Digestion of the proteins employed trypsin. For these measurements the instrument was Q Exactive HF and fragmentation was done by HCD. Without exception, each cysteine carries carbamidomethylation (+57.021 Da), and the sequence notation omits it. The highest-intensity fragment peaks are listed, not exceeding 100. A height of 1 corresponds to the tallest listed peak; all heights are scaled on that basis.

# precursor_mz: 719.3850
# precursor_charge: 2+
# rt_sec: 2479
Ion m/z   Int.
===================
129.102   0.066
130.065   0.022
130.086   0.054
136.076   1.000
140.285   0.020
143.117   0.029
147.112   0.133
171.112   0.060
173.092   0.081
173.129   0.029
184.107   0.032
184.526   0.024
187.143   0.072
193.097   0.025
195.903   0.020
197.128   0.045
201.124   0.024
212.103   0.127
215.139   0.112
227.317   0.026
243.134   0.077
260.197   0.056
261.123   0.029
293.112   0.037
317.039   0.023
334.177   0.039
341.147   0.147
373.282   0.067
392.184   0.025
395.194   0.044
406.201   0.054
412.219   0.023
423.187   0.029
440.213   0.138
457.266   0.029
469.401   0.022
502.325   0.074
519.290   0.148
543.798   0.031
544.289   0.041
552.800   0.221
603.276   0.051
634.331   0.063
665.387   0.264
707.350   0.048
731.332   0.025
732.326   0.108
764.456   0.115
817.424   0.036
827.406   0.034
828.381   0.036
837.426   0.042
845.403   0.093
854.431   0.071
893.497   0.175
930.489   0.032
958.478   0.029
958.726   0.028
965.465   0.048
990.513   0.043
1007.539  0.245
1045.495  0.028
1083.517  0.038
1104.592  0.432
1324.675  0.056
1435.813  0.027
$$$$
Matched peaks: {"147.112": "y1", "260.197": "y2", "373.282": "y3", "502.325": "y4", "665.387": "y5", "764.456": "y6", "893.497": "y7", "1007.539": "y8", "1104.592": "y9", "552.800": "y9^2", "634.331": "y10^2", "1324.675": "y11", "171.112": "b2", "334.177": "b3", "129.102": "y1-H2O", "130.086": "y1-NH3", "990.513": "y8-NH3", "543.798": "y9-H2O^2", "544.289": "y9-NH3^2", "143.117": "a2", "184.107": "internal PN-CO", "212.103": "internal PN", "215.139": "internal EL-CO", "243.134": "internal EL", "261.123": "internal YP", "293.112": "internal YE", "341.147": "internal PNE", "392.184": "internal EVY", "440.213": "internal PNEV", "603.276": "internal PNEVY", "136.076": "imm. Y"}
Candidate: LGYPNEVYELLK
Est. probability: 0.99
Other contenders: -
Modified residues: none; Mass error: +0.2 ppm; Explained intensity: 73%